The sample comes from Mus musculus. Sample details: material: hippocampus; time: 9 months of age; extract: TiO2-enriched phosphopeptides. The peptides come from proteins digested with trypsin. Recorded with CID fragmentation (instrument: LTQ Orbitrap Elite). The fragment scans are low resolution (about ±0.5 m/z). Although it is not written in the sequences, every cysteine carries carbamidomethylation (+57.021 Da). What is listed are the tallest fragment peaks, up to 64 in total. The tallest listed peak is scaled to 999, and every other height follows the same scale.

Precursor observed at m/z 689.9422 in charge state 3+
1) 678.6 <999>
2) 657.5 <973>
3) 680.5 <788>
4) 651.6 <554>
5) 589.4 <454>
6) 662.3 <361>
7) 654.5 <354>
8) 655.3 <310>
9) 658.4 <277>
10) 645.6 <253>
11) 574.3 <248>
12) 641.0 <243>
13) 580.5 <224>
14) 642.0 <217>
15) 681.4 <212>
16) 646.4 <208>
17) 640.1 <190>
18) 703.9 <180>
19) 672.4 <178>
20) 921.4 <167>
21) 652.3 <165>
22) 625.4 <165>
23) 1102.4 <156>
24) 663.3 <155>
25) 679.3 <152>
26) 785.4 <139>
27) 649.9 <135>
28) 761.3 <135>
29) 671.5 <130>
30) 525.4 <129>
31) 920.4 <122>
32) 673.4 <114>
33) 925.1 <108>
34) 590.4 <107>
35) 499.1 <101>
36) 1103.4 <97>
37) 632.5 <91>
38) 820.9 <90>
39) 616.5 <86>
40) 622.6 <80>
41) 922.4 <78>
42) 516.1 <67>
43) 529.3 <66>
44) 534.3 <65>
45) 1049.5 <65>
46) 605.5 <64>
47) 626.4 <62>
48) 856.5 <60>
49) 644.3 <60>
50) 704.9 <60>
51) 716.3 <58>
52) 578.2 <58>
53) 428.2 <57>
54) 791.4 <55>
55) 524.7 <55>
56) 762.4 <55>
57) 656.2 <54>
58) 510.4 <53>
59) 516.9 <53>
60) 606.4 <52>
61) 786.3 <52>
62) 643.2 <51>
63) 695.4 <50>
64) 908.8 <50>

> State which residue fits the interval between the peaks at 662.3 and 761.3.
The step is 99.0; valine (V) has residue mass 99.1 and matches it.

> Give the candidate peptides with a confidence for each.
  NHRESNS(+79.97)NQCVYAAHNS - 0.90
  NHRES(+79.97)NSNQCVYAAHNS - 0.05
Localization is not certain.

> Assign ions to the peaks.
y4 at 428.2; y5 at 499.1; b8²⁺ at 510.4; y9²⁺ or b9-H3PO4²⁺ at 525.4; b9²⁺ at 574.3; b10-H3PO4²⁺ at 605.5; y6-H2O at 644.3; b10²⁺ at 654.5; parent-H3PO4³⁺ at 657.5; y6 at 662.3; y6+i at 663.3; b11²⁺ at 703.9; y7 at 761.3; y7+i at 762.4; b12²⁺ at 785.4; b13²⁺ at 820.9; b14²⁺ at 856.5; y15²⁺ at 908.8; y8 at 921.4; y8+i at 922.4; b15²⁺ at 925.1

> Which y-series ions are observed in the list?
y4, y5, y6, y7, y8 and y15.

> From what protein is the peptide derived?
Excitatory amino acid transporter 2 (Slc1a2, P43006), residues 526 to 542; it is shared, with other genes numbering 1.

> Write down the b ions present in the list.
b8, b9, b10, b11, b12, b13, b14 and b15.